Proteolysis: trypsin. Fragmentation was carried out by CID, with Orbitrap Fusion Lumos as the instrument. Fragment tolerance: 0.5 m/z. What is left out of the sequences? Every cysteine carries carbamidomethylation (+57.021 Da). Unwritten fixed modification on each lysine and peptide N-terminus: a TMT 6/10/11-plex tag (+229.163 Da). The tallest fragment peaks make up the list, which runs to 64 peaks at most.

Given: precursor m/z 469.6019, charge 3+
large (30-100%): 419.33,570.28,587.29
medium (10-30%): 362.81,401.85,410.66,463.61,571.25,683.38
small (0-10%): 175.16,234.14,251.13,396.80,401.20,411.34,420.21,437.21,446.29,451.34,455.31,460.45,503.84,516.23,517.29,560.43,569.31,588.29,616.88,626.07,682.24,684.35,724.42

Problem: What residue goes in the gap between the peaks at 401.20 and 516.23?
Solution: That is a gap of 115.03, so it matches aspartate (D) (residue mass 115.03).

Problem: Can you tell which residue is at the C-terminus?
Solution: Arginine (R).

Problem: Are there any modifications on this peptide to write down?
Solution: None.

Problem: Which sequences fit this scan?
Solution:
1) GPADLHADLLR, probability 99%

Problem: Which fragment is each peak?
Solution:
  362.81 y6^2
  401.20 y3
  401.85 b6-H2O^2
  410.66 b6^2
  419.33 y7^2
  446.29 b7^2
  463.61 precursor-H2O^3
  516.23 y4
  517.29 y4 13C
  560.43 b9^2
  569.31 y5-H2O
  570.28 b4
  571.25 b4 13C
  587.29 y5
  588.29 y5 13C
  683.38 b5
  684.35 b5 13C
  724.42 y6

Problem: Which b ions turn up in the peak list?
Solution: b4, b5, b6, b7 and b9.

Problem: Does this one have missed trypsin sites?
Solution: Missed sites: 0.